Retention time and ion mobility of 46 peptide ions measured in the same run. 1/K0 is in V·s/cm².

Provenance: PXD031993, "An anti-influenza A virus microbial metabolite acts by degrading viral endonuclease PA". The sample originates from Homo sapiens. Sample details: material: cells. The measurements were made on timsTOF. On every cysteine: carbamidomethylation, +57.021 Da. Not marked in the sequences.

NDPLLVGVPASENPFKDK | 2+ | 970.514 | 57.4 min | 1.188
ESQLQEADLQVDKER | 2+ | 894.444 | 24.7 min | 1.181
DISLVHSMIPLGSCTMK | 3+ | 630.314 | 66.2 min | 0.849
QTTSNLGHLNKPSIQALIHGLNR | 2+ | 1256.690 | 49.5 min | 1.318
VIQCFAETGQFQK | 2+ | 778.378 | 36.2 min | 1.034
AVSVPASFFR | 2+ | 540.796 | 54.7 min | 0.859
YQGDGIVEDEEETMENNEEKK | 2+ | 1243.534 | 34.7 min | 1.270
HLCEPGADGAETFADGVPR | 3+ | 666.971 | 36.6 min | 0.985
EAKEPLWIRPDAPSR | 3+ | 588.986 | 31.4 min | 0.922
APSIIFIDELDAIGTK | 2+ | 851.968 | 82.4 min | 1.105
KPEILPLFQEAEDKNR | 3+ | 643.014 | 48.1 min | 0.965
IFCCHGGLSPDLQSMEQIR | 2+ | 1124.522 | 52.5 min | 1.212
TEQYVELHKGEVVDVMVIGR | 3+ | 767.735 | 49.6 min | 0.988
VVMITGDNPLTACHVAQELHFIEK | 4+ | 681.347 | 68.7 min | 0.938
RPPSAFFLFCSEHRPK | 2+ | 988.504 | 39.6 min | 1.159
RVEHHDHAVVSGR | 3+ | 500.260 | 3.6 min | 0.806
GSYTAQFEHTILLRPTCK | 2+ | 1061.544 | 44.3 min | 1.299
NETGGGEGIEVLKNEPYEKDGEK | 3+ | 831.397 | 28.6 min | 1.076
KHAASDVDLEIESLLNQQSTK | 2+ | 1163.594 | 57.5 min | 1.249
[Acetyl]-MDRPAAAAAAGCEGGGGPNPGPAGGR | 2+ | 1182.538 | 27.0 min | 1.258
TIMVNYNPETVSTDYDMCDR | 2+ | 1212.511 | 54.5 min | 1.291
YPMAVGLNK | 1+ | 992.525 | 31.8 min | 1.174
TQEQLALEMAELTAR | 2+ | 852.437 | 66.3 min | 1.082
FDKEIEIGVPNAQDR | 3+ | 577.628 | 37.7 min | 0.800
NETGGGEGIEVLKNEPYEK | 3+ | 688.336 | 33.5 min | 0.951
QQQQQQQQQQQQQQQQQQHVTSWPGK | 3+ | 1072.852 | 14.0 min | 1.038
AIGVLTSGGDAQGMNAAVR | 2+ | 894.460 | 41.9 min | 1.119
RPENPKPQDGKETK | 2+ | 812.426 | 6.1 min | 1.045
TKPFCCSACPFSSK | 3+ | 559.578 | 24.7 min | 0.803
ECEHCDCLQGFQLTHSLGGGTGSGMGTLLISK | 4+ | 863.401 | 63.5 min | 1.107
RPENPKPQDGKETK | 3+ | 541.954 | 6.1 min | 0.825
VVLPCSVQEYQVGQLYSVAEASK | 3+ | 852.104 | 69.5 min | 1.105
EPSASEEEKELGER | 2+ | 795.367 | 15.3 min | 1.054
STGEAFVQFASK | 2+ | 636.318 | 40.6 min | 0.936
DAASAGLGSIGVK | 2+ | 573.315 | 36.7 min | 0.902
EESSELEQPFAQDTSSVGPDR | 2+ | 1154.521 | 42.4 min | 1.255
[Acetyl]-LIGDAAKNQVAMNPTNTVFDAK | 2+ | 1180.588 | 56.6 min | 1.286
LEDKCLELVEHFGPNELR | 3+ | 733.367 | 56.2 min | 0.919
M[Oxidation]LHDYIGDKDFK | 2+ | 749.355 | 22.7 min | 1.061
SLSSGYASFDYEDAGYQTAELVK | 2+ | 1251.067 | 63.7 min | 1.309
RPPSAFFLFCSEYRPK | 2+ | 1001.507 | 55.2 min | 1.179
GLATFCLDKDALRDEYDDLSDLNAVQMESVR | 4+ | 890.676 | 76.5 min | 1.086
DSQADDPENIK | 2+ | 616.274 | 11.9 min | 0.921
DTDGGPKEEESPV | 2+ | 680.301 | 14.1 min | 0.926
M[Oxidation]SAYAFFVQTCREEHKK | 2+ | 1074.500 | 30.0 min | 1.334
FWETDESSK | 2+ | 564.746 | 20.9 min | 0.877